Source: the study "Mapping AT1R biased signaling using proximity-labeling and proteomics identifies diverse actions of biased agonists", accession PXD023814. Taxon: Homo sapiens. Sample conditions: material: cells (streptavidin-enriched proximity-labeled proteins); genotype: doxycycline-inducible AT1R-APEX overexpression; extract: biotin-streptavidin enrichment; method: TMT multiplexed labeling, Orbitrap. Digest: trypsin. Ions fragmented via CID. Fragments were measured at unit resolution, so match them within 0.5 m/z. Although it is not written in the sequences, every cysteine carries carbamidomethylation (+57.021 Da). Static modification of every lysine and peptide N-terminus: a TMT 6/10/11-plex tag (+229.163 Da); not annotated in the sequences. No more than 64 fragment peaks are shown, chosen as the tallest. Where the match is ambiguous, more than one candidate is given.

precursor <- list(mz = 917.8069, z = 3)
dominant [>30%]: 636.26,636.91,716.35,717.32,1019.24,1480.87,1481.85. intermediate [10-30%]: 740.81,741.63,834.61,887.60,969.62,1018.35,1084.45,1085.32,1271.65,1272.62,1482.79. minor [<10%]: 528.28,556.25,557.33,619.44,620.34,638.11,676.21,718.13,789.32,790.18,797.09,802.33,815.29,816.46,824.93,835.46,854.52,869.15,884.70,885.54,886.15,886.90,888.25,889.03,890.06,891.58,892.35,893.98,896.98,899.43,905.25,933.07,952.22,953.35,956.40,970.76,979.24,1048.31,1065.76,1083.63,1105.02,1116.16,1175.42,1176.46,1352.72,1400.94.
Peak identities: 619.44 = y(5); 716.35 = y(6) +P; 815.29 = y(7) +V; 1271.65 = y(11); 636.26 = y(11)++; 834.61 = y(15)++; 892.35 = y(16)++ +D; 969.62 = b(6); 1084.45 = b(7) +D; 1480.87 = b(11); 740.81 = b(11)++; 789.32 = b(12)++ +P; 887.60 = b(14)++ +PV; 1018.35 = b(16)++ +YV; 717.32 = y(6) M+1; 816.46 = y(7) M+1; 970.76 = b(6) M+1; 1085.32 = b(7) M+1; 1481.85 = b(11) M+1
Possible peptides:
* HELCLSDPGLEPPVYVPPPSYR (confidence 90%)
Formula: C123[13C]4H192N29[15N]O36S | Theoretical neutral mass: 2750.3941 Da | Precursor error: +1.7 ppm | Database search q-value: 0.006 | Protein match: Junctional cadherin 5-associated protein (JCAD, Q9P266) | Species: Homo sapiens | Neutral mass: 2750.399 Da | Order not shown by the fragments: H1-S6, P8-E11, P13-V14, P18-R22